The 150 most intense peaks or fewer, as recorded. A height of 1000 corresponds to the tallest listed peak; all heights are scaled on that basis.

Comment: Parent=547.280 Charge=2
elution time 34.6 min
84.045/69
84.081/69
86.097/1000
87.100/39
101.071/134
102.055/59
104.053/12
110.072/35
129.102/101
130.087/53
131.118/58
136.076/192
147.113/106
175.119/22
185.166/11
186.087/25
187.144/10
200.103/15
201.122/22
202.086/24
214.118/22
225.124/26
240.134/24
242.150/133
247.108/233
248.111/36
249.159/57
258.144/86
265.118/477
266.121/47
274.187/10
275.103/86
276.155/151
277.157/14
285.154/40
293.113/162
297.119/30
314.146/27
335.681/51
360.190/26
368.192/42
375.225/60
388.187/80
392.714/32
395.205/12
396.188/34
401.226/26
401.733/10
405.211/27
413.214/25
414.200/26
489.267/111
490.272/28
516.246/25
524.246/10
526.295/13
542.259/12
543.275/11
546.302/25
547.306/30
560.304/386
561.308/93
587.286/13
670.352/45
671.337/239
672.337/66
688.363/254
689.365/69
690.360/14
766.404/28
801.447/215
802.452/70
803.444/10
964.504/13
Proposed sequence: EYLQANVEK [0.99]
Formula: C48H76N12O17
Calculated mass: 1092.5451 Da
Explained intensity: 86%
Backbone bonds with an ion: 8 of 8
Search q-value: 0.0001
Taxon: Giardia intestinalis
Observed mass: 1092.545 Da
Order not shown by the fragments: none
Annotated peaks: 84.045 imm(E-H2O), 84.081 imm(K-NH3), 86.097 imm(L/I), 87.100 imm(L/I)+i, 101.071 imm(Q), 102.055 a1, 129.102 y1-H2O, 130.087 y1-NH3, 136.076 imm(Y), 147.113 y1, 186.087 int(AN), 200.103 int(QA), 214.118 int(NV), 242.150 int(LQ), 249.159 int(YL-CO), 258.144 y2-H2O, 265.118 a2, 266.121 a2+i, 275.103 b2-H2O, 276.155 y2, 277.157 int(YL), 285.154 int(ANV), 293.113 b2, 314.146 int(QAN), 335.681 y6-H2O^2, 375.225 y3, 388.187 b3-H2O, 392.714 y7-NH3^2, 401.226 y7^2, 405.211 int(YLQ), 413.214 int(QANV), 414.200 int(ANVE), 489.267 y4, 490.272 y4+i, 516.246 b4-H2O, 543.275 y5-NH3, 560.304 y5, 561.308 y5+i, 587.286 b5-H2O, 670.352 y6-H2O, 671.337 y6-NH3, 672.337 y6-NH3+i, 688.363 y6, 689.365 y6+i, 801.447 y7, 802.452 y7+i, 964.504 y8

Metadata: Organism: Giardia lamblia ATCC 50803. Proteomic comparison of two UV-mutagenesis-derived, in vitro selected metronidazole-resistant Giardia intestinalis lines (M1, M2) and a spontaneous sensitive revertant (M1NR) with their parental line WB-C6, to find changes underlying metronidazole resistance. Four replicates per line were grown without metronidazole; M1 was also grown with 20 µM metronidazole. Trophozoites grown to 80% confluence in TYI-S-33, PBS-washed pellets lysed in octyl glucopyranoside/6 M urea, reduced, alkylated, on-filter trypsin digest; label-free 150 min C18 reversed-phase gradient on Q Exactive Plus Orbitrap. The digesting enzyme was trypsin. The instrument in this experiment was Q Exactive Plus; ions were fragmented by HCD.